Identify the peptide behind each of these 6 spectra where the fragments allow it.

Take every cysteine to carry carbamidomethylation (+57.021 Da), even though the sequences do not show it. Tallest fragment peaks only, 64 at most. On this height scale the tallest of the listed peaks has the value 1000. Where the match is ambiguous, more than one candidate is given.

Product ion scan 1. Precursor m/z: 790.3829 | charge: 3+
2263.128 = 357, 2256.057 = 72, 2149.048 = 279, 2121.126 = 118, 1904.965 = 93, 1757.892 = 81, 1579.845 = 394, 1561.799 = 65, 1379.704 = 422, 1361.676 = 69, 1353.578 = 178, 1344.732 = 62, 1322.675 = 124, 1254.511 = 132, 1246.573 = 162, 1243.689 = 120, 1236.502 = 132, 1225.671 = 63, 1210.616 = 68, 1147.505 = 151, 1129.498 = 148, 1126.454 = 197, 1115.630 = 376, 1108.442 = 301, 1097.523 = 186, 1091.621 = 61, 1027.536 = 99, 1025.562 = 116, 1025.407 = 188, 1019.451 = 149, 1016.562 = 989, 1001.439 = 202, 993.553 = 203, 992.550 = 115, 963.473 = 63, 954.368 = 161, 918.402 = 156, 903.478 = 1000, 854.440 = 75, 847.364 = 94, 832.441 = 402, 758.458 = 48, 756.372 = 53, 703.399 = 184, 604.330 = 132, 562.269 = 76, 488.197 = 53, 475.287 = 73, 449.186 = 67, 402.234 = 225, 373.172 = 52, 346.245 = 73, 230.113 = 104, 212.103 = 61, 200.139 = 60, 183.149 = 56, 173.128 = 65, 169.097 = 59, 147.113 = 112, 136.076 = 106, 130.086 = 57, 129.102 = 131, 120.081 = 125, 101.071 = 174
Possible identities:
  LPM(diox)FGCTDATQVLAEVEEAKK 85%
Mass error: -0.9 ppm; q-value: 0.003
Interpreted peaks: 903.478 = y8, 1016.562 = y9, 832.441 = y7, 1115.630 = y10, 1108.442 = b10-H2O, 1126.454 = b10, 1025.407 = b9, 703.399 = y6, 1353.578 = b12, 101.071 = immonium Q, 954.368 = b8, 1254.511 = b11, 604.330 = y5, 1236.502 = b11-H2O, 129.102 = y1-H2O, 120.081 = immonium F, 1243.689 = y11, 147.113 = y1, 230.113 = internal-TQ, 346.245 = y3, 475.287 = y4, 2256.057 = y20, 1225.671 = y11-H2O, 1344.732 = y12, 212.103 = internal-TQ-H2O, 200.139 = internal-AK, 130.086 = y1-NH3, 183.149 = a2

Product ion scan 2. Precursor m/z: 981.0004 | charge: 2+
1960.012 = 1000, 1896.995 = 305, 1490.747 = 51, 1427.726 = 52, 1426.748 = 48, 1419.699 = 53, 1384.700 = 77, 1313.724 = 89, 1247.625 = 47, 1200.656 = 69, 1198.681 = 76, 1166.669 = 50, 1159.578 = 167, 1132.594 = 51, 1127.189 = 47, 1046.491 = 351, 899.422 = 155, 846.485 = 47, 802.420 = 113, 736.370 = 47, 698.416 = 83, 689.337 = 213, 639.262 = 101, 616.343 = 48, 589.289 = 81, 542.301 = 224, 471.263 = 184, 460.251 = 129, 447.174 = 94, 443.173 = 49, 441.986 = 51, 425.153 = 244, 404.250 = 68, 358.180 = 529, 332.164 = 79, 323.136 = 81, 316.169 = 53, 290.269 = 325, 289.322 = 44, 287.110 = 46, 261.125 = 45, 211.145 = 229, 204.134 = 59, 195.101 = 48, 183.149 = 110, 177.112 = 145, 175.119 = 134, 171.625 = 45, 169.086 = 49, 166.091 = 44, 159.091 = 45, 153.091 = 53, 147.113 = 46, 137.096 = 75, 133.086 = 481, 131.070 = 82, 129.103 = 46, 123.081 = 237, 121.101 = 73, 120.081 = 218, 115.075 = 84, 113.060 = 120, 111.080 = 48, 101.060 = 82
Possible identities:
  (ac)-LAMLAM(ox)LIFYFEAGQGK 90%
Mass error: +1.2 ppm; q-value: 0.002
Interpreted peaks: 358.180 = b3, 1046.491 = y9, 542.301 = b5, 120.081 = immonium F, 689.337 = b6, 471.263 = b4, 1159.578 = y10, 899.422 = y8, 460.251 = y5, 802.420 = b7, 589.289 = y6, 332.164 = internal-LAM(ox), 204.134 = y2, 316.169 = internal-AML, 1419.699 = y12, 1490.747 = y13, 736.370 = y7, 129.103 = y1-H2O, 147.113 = y1

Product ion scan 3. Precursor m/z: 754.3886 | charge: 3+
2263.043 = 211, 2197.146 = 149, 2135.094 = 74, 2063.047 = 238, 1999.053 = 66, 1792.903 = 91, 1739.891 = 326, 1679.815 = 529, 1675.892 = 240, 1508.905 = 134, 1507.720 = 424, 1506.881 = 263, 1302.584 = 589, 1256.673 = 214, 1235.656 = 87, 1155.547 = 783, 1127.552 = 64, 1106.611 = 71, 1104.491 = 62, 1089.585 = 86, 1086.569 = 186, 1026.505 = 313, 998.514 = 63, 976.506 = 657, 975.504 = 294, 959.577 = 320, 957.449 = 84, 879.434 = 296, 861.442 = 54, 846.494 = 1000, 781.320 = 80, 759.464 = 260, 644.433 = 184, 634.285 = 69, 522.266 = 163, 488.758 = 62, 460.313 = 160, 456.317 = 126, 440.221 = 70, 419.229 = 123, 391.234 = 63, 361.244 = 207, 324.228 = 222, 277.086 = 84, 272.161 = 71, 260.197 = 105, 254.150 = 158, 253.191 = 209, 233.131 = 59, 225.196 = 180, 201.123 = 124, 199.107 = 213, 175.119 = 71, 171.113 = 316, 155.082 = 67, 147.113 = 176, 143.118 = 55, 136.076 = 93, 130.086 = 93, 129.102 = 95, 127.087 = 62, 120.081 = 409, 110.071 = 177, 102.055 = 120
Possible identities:
  (+26)-TASVHPPYFEM(ox)ISDAIVTLK 65%
Interpreted peaks: 846.494 = y8, 1155.547 = b10, 1302.584 = b11, 120.081 = immonium F, 1739.891 = y15, 959.577 = y9, 171.113 = a2, 1026.505 = b9, 879.434 = b8, 759.464 = y7, 1675.892 = y15-CH4SO, 2063.047 = y18, 199.107 = b2, 361.244 = y3, 644.433 = y6, 110.071 = immonium H, 147.113 = y1, 522.266 = b5, 460.313 = y4, 201.123 = internal-IS, 102.055 = immonium E, 260.197 = y2, 129.102 = y1-H2O, 130.086 = y1-NH3, 136.076 = immonium Y, 1235.656 = y11, 1089.585 = y10-NH3, 277.086 = internal-EM(ox), 781.320 = internal-PPYFEM(ox), 1106.611 = y10, 440.221 = b8^2+, 634.285 = internal-PPYFE, 1999.053 = y18-CH4SO, 1127.552 = a10, 998.514 = a9

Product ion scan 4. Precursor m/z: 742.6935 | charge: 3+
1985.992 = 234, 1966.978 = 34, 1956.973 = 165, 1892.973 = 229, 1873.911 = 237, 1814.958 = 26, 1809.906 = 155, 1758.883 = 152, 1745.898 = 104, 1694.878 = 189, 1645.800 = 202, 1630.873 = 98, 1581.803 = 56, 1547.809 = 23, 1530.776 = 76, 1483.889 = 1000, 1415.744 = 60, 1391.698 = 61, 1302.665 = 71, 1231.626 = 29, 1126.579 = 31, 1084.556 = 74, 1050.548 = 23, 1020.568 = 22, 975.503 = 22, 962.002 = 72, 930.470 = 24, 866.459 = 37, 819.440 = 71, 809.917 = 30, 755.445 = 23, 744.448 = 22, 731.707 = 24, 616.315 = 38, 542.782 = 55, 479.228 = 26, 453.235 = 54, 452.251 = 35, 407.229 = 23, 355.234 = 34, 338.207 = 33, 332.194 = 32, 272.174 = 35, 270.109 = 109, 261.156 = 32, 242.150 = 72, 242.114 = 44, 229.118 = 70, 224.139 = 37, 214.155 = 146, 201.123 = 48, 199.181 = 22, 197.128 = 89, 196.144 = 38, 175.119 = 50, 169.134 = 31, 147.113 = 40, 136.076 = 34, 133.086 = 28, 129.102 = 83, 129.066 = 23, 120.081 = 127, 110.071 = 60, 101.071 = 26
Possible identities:
  (+26)-ENFDFRPGMM(ox)SIDLDLKR 15%
  (+26)-ENFDFRPGM(ox)MSIDLDLKR 15%
Interpreted peaks (top candidate): 1892.973 = y16-CH4SO, 1694.878 = y14, 1956.973 = y16, 1809.906 = y15, 120.081 = immonium F, 270.109 = b2, 1745.898 = y15-CH4SO, 1630.873 = y14-CH4SO, 1530.776 = y13-NH3, 1391.698 = y12, 175.119 = y1, 242.114 = a2, 1547.809 = y13

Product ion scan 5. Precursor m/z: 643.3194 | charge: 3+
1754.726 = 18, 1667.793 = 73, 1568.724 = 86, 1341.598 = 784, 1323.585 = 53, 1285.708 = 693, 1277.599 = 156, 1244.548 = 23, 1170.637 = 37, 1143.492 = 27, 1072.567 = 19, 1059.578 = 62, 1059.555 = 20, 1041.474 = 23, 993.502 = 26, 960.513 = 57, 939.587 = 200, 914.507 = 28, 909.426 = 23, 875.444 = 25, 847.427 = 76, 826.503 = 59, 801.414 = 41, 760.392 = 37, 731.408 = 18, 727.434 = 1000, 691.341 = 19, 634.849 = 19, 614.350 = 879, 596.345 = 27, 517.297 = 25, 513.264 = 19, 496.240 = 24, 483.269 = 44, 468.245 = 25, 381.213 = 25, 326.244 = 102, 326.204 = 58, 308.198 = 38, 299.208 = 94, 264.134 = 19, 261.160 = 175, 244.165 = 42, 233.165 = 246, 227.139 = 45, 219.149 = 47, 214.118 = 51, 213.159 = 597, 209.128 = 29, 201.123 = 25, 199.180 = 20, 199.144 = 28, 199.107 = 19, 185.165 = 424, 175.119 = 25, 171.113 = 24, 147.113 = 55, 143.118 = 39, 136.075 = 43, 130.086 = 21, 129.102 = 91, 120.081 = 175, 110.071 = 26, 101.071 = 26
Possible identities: unassigned

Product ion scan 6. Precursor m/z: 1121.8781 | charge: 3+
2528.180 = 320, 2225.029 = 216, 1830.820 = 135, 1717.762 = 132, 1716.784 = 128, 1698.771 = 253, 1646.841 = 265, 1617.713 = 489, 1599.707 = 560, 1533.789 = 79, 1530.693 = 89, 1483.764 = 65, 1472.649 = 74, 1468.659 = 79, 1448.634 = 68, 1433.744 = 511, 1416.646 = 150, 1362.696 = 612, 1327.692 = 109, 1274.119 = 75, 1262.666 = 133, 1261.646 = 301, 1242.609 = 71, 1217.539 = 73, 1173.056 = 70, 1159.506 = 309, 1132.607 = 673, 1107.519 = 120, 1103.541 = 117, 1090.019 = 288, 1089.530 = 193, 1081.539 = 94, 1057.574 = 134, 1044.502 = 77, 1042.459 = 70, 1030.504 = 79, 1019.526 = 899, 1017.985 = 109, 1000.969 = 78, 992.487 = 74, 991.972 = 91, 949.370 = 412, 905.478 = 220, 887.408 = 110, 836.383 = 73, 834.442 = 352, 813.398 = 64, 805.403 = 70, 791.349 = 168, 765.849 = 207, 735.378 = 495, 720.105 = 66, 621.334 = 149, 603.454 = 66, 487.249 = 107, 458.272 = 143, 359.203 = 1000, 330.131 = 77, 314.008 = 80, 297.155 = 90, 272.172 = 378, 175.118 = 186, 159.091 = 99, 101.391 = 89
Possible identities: no confident match

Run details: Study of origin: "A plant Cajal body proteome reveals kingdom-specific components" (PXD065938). The sample material stems from Nicotiana benthamiana. Digest: trypsin. Charge deconvolution was applied to those fragments whose charge was readable.